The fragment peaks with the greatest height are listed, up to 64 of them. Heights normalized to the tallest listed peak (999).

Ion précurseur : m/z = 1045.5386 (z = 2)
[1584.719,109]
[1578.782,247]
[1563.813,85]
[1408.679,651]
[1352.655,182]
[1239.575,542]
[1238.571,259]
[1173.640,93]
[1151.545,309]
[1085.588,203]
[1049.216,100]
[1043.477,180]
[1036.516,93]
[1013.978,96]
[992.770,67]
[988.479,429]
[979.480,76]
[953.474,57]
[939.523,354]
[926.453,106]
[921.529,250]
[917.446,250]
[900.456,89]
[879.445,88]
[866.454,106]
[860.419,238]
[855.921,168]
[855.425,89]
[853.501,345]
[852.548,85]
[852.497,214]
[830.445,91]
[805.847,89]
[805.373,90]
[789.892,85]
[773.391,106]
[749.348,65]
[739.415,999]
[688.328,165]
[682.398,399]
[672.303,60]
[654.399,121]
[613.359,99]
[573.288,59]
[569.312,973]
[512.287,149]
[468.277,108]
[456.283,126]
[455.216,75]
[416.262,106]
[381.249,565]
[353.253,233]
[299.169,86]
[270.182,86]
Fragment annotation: {"416.262": "y3", "773.391": "y6", "860.419": "y7", "917.446": "y8", "988.479": "y9", "1151.545": "y10", "1238.571": "y11", "1408.679": "y13", "1578.782": "y15", "789.892": "y15++", "855.425": "y16++", "381.249": "b4", "512.287": "b5", "569.312": "b6", "682.398": "b7", "739.415": "b8", "852.497": "b9", "939.523": "b10", "1173.640": "b12", "921.529": "b10-H2O", "353.253": "a4", "654.399": "a7", "1036.516": "parent-H2O++", "855.921": "y16++ iso1"}
Ranked matches: {"[Delta:H(2)C(2)]-IGAIMGLGISYAGSQNDQIR": 0.90}
Modified residues: an acetaldehyde adduct on the N-terminus
Explained intensity: 67%
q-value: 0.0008
Protein's organism: Arabidopsis thaliana

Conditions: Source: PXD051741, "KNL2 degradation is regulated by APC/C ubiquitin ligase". The specimen is from Arabidopsis thaliana. Sample details: extract: IgG bead affinity purification, in-gel tryptic digest. Enzymatic digestion was performed using trypsin. Mass spectrometer used: maXis.